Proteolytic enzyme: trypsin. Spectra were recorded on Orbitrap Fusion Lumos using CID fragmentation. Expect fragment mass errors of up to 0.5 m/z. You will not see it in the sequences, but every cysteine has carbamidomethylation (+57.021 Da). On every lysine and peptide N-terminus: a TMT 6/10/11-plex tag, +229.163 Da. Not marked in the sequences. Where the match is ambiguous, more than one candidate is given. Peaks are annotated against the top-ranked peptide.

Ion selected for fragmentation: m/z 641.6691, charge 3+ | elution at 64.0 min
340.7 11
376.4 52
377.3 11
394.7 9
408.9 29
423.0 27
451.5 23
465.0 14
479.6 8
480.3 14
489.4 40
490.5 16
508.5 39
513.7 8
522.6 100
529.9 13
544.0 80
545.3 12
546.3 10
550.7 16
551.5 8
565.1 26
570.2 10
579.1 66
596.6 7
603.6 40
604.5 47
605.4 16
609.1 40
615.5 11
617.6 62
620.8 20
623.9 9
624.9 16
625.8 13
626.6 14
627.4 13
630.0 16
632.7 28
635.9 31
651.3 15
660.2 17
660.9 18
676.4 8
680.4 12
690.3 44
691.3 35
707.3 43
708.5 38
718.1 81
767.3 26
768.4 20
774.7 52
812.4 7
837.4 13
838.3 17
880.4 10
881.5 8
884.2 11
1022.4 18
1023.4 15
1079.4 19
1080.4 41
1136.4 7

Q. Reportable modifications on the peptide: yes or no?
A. No, nothing to report.

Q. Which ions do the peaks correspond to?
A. [(690.3, "y6"), (837.4, "y7 +F"), (1022.4, "y10 +GGA"), (1079.4, "y11 +G"), (609.1, "y12(2+) +H"), (718.1, "y14(2+) +FA"), (489.4, "b2 +VC"), (707.3, "b4 +FA"), (423.0, "b5(2+) +H"), (451.5, "b6(2+) +G"), (479.6, "b7(2+) +G"), (508.5, "b8(2+) +G"), (544.0, "b9(2+) +A"), (617.6, "b10(2+) +F"), (635.9, "p-H2O(3+)"), (490.5, "b2 13C"), (1023.4, "y10 13C")]

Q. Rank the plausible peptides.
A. VCFAHGGGAFPFTIGR
How sure: 99%

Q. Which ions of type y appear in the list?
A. y6, y7, y10, y11, y12 and y14.

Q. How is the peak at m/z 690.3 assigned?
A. The peak at m/z 690.3 is y6: the last 6 residues (PFTIGR), charge 1+.

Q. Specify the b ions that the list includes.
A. b2, b4, b5, b6, b7, b8, b9 and b10.